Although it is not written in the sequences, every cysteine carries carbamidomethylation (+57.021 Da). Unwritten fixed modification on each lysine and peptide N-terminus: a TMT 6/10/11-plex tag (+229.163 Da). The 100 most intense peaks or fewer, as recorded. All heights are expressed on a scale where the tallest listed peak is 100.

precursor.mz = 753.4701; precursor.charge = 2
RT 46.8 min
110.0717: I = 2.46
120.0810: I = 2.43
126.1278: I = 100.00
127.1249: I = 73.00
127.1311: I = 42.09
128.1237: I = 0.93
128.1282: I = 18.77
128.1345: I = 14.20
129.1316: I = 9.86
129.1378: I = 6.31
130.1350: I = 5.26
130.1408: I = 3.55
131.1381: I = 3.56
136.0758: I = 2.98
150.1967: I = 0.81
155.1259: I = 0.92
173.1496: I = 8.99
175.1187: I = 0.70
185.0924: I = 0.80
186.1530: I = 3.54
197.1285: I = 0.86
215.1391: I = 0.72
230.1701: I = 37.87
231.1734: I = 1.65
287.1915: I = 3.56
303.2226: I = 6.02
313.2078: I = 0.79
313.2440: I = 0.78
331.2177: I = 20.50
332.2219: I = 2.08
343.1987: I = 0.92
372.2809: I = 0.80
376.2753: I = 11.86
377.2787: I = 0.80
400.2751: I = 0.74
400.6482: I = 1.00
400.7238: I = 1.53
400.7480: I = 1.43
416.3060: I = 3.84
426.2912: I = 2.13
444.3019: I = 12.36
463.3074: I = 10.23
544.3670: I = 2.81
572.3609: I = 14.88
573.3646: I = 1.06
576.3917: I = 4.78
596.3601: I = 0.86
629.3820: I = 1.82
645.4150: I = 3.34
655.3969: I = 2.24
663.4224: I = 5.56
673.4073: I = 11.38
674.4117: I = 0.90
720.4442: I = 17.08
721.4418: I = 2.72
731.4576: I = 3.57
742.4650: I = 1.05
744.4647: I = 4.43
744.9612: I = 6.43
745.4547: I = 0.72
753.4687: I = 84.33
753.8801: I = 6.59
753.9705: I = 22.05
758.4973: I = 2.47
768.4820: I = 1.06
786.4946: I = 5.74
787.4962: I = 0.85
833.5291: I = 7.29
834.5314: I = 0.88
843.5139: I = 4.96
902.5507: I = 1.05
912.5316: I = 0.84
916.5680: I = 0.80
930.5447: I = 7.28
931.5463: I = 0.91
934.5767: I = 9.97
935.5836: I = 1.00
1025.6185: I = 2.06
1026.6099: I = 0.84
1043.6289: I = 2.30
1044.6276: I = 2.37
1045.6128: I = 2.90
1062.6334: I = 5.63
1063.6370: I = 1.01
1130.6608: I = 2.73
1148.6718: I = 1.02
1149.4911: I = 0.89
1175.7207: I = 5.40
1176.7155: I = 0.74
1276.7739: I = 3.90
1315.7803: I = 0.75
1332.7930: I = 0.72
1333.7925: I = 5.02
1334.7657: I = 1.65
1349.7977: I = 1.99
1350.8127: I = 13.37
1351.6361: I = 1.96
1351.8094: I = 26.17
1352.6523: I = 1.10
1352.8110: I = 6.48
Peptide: TIQTLGSLSK
Match probability: 0.99
Modified residues: only the fixed ones; Monoisotopic mass: 1504.9230 Da; Precursor error: +1.7 ppm; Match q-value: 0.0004; From protein: Ras GTPase-activating protein 3 (Rasa3, Q9QYJ2); Species: Rattus norvegicus; Order taken from the database: none
Peak labels: 376.2753 = y1; 463.3074 = y2; 576.3917 = y3; 663.4224 = y4; 720.4442 = y5; 833.5291 = y6; 934.5767 = y7; 1062.6334 = y8; 1175.7207 = y9; 331.2177 = b1; 444.3019 = b2; 572.3609 = b3; 673.4073 = b4; 786.4946 = b5; 843.5139 = b6; 930.5447 = b7; 1043.6289 = b8; 1130.6608 = b9; 645.4150 = y4-18; 916.5680 = y7-18; 1044.6276 = y8-18; 1045.6128 = y8-17; 426.2912 = b2-18; 655.3969 = b4-18; 768.4820 = b5-18; 912.5316 = b7-18; 1025.6185 = b8-18; 303.2226 = a1; 416.3060 = a2; 544.3670 = a3; 758.4973 = a5; 902.5507 = a7; 744.4647 = prec-18^2; 744.9612 = prec-17^2; 753.4687 = prec^2; 197.1285 = internal TL-18; 215.1391 = internal TL; 343.1987 = internal IQT; 230.1701 = whole tag; 126.1278 = tag reporter; 127.1249 = tag reporter; 127.1311 = tag reporter; 128.1237 = tag reporter; 128.1282 = tag reporter; 128.1345 = tag reporter; 129.1316 = tag reporter; 129.1378 = tag reporter; 130.1350 = tag reporter; 130.1408 = tag reporter; 131.1381 = tag reporter; 231.1734 = whole tag 13C; 332.2219 = b1 13C; 377.2787 = y1 13C; 573.3646 = b3 13C; 674.4117 = b4 13C; 721.4418 = y5 13C; 753.9705 = prec^2 13C; 787.4962 = b5 13C; 834.5314 = y6 13C; 931.5463 = b7 13C; 935.5836 = y7 13C; 1063.6370 = y8 13C; 1176.7155 = y9 13C

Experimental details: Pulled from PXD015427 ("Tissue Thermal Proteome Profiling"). Sample source (organism): Rattus norvegicus. Digestion protease: trypsin. Instrument: Q Exactive; fragmentation: HCD.